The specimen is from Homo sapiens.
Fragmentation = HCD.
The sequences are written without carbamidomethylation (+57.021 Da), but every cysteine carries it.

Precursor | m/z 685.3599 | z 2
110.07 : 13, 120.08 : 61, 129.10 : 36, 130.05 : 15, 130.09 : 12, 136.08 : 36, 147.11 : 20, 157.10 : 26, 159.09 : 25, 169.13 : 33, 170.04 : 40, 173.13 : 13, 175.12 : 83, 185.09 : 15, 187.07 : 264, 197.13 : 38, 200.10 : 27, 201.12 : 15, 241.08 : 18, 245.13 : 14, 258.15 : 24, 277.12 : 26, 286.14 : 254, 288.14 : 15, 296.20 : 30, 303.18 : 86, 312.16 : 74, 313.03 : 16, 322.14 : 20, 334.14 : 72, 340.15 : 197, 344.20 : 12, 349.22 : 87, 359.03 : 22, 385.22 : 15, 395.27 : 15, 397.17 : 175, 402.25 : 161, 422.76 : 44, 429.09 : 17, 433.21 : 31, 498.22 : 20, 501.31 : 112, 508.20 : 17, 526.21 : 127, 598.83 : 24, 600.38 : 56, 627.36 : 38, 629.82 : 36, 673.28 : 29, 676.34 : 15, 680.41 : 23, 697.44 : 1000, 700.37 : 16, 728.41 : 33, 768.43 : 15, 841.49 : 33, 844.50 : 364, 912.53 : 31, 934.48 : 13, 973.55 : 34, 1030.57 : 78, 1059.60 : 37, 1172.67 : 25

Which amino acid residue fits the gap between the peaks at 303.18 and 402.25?
Measured gap 99.07 versus residue mass 99.07: a match to valine (V).

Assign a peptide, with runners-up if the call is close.
(pyro)-QEVGEFPVVVQR (0.99)

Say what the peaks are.
m/z 120.08: imm. F
m/z 129.10: internal-VG-CO
m/z 157.10: internal-VG
m/z 169.13: internal-PV-CO
m/z 175.12: y1
m/z 187.07: internal-GE
m/z 197.13: internal-PV
m/z 241.08: b2
m/z 245.13: internal-FP
m/z 277.12: internal-EF
m/z 286.14: internal-EVG
m/z 296.20: internal-PVV
m/z 303.18: y2
m/z 312.16: a3
m/z 322.14: b3-H2O
m/z 334.14: internal-GEF
m/z 340.15: b3
m/z 344.20: internal-FPV
m/z 349.22: y6²⁺
m/z 385.22: y3-NH3
m/z 395.27: internal-PVVV
m/z 397.17: b4
m/z 402.25: y3
m/z 422.76: y7²⁺
m/z 433.21: internal-VGEF
m/z 498.22: a5
m/z 501.31: y4
m/z 508.20: b5-H2O
m/z 526.21: b5
m/z 600.38: y5
m/z 673.28: b6
m/z 680.41: y6-NH3
m/z 697.44: y6
m/z 844.50: y7
m/z 973.55: y8
m/z 1030.57: y9

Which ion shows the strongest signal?
The signal at m/z 697.44 is annotated y6: the last 6 residues (PVVVQR), charge 1+.